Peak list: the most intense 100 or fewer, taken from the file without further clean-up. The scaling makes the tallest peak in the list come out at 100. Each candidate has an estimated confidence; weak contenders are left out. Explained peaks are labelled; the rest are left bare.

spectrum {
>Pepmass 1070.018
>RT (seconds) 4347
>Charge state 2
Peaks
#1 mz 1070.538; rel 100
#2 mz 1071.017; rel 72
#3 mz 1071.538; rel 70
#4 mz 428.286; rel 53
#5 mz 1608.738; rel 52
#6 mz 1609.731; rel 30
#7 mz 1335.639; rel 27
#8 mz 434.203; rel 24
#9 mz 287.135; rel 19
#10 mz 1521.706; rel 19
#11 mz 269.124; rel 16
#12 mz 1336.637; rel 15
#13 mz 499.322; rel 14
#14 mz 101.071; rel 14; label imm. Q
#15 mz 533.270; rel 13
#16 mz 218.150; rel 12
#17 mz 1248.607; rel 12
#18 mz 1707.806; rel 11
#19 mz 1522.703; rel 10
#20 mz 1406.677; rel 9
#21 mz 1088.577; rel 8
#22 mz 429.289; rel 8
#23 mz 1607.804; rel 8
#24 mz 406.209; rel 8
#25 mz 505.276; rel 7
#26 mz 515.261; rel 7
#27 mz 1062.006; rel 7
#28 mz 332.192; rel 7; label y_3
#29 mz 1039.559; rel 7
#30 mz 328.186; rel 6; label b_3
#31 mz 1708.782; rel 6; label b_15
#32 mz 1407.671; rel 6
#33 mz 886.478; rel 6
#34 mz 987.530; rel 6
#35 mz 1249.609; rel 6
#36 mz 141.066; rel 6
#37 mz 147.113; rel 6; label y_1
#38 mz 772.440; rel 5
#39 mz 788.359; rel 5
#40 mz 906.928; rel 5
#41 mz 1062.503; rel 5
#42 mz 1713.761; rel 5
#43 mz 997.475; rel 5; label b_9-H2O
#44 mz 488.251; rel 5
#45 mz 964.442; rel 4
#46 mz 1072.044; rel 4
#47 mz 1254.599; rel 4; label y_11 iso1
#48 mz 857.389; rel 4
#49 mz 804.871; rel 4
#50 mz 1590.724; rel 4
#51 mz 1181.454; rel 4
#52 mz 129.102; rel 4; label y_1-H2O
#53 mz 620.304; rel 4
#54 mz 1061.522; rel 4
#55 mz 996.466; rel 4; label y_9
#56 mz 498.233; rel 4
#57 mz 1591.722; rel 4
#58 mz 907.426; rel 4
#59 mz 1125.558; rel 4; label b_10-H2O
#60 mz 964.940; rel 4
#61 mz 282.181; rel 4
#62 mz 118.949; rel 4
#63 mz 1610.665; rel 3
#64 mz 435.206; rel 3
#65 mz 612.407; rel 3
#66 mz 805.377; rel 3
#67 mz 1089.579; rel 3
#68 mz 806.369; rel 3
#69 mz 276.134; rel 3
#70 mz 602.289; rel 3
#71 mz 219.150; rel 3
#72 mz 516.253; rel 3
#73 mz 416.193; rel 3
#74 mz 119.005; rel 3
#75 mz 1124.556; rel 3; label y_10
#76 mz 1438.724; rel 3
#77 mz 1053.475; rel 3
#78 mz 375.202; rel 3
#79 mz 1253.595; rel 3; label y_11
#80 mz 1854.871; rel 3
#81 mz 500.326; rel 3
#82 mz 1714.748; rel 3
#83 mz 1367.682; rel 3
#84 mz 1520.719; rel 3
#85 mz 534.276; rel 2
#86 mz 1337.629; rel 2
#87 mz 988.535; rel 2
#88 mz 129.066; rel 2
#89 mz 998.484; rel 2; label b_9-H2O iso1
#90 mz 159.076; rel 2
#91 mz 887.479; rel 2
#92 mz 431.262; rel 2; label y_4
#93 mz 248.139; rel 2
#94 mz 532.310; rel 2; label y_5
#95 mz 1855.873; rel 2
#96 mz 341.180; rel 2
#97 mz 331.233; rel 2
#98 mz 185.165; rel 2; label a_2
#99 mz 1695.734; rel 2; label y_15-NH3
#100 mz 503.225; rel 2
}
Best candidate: VLDVC(cam)DALEKGDYETVGQK 90%
Molecular formula: C91H147N23O34S
Calculated mass: 2138.0202 Da
Matched intensity: 8%
Bond coverage: 8 of 18
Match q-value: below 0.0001
Residues the ladder does not order: V1-D3, V4-L8, G11-E14, G17-Q18

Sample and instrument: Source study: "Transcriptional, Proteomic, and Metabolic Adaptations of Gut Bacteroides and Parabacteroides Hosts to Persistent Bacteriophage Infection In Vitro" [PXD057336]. Proteins were subjected to digestion with trypsin. Fragmentation by HCD; spectra measured on Orbitrap Exploris 480.